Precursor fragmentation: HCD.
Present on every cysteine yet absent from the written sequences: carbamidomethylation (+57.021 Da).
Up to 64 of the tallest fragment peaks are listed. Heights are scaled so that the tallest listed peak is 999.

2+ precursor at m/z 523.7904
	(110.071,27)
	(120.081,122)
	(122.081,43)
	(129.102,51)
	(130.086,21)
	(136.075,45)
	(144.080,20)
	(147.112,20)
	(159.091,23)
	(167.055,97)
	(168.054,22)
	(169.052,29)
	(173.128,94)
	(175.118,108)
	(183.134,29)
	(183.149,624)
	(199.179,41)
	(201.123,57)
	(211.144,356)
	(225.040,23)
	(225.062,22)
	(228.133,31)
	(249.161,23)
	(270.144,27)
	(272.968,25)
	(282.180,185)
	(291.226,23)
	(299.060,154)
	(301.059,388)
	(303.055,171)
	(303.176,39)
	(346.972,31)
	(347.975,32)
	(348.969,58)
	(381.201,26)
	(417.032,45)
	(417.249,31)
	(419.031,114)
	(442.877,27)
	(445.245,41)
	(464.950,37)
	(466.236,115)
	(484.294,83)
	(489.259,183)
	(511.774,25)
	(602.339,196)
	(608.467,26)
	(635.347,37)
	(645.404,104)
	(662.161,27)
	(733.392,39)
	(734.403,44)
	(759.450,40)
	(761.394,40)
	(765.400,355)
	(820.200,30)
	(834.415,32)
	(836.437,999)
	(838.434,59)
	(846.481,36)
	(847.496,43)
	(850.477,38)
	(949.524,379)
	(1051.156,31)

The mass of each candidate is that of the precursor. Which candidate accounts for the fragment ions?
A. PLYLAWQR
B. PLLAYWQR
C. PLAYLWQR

C
How many b and y ions match? 6 for A, 6 for B and 10 for C.

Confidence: 99%
Peaks accounted for:
836.437 y6
183.149 a2
949.524 y7
211.144 b2
765.400 y5
602.339 y4
282.180 b3
489.259 y3
175.118 y1
136.075 imm Y
445.245 b4
303.176 y2
417.249 a4
159.091 imm W